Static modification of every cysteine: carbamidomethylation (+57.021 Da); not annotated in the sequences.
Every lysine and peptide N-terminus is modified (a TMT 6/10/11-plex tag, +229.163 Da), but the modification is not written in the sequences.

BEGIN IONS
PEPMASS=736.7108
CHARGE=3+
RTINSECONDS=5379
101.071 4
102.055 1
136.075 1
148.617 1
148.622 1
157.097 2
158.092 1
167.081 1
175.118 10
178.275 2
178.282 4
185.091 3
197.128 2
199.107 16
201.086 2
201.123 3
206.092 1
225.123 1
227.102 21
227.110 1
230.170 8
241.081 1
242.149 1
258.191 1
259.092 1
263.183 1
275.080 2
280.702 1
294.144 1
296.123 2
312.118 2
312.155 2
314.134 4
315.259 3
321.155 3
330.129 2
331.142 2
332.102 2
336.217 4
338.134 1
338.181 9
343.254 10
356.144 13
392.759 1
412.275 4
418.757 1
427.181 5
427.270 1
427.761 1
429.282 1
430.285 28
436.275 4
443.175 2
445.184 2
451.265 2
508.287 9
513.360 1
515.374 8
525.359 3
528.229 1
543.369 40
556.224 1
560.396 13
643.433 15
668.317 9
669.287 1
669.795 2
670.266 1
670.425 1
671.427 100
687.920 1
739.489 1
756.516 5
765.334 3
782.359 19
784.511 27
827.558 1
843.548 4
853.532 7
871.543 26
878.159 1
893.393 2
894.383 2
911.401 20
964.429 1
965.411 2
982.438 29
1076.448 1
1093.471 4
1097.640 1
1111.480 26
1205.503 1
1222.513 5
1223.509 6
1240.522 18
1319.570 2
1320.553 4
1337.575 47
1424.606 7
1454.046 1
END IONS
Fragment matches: imm. Q = 101.071 | imm. E = 102.055 | imm. Y = 136.075 | internal SP-CO = 157.097 | y1-NH3+ = 158.092 | internal SP-H2O = 167.081 | y1+ = 175.118 | internal SP = 185.091 | internal PE-CO = 199.107 | internal EA = 201.086 | internal SL = 201.123 | internal PE = 227.102 | tag ion = 230.170 | internal EE-H2O = 241.081 | internal LQ = 242.149 | internal EE = 259.092 | internal NC = 275.080 | internal SPE-H2O = 296.123 | internal EEA-H2O = 312.118 | internal SPE = 314.134 | a1+ = 315.259 | y2-NH3+ = 321.155 | internal EEA = 330.129 | internal CGL = 331.142 | internal NCG = 332.102 | internal PEE-H2O = 338.134 | y2+ = 338.181 | b1+ = 343.254 | internal PEE = 356.144 | b2-H2O+ = 412.275 | internal PEEA = 427.181 | b2+ = 430.285 | internal SPEE = 443.175 | internal NCGL = 445.184 | y3+ = 451.265 | y4+ = 508.287 | a3+ = 515.374 | b3-H2O+ = 525.359 | b3+ = 543.369 | internal PEEAE = 556.224 | a4+ = 643.433 | y5+ = 668.317 | y11++ = 669.287 | y11++ isotope = 669.795 | internal PEEAEN = 670.266 | b4+ = 671.427 | a5+ = 756.516 | y6-NH3+ = 765.334 | y6+ = 782.359 | b5+ = 784.511 | a6+ = 843.548 | b6-H2O+ = 853.532 | b6+ = 871.543 | y7-H2O+ = 893.393 | y7-NH3+ = 894.383 | y7+ = 911.401 | y8-H2O+ = 964.429 | y8-NH3+ = 965.411 | y8+ = 982.438 | y9-H2O+ = 1093.471 | b8+ = 1097.640 | y9+ = 1111.480 | y10-H2O+ = 1222.513 | y10-H2O+ isotope = 1223.509 | y10+ = 1240.522 | y11-H2O+ = 1319.570 | y11-NH3+ = 1320.553 | y11+ = 1337.575 | y12+ = 1424.606
Interpretation: LSLQISPEEAENCGLYR (0.99)
Modifications: only the fixed ones; Formula: C92[13C]4H155N24[15N]O32S; Calculated monoisotopic mass: 2207.1095 Da; Mass error: +0.5 ppm; Matched intensity: 91%; Bonds covered: 16 of 16; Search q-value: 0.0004; Peptide ends: one end was not made by the enzyme; Order not fixed by the main ion series: none

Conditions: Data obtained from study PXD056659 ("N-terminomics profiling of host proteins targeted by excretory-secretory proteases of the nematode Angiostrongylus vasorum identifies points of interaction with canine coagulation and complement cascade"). Species in the dataset: Canis lupus familiaris and Angiostrongylus vasorum. Conditions of this sample: material: serum; health: healthy; tmt channels: Angiostrongylus vasorum ESP-treated and PBS control, 5 dogs each; extract: post-polymer N-terminal peptides (TAILS). The protein sample was treated with trypsin for digestion. Setup: Orbitrap Fusion Lumos, HCD.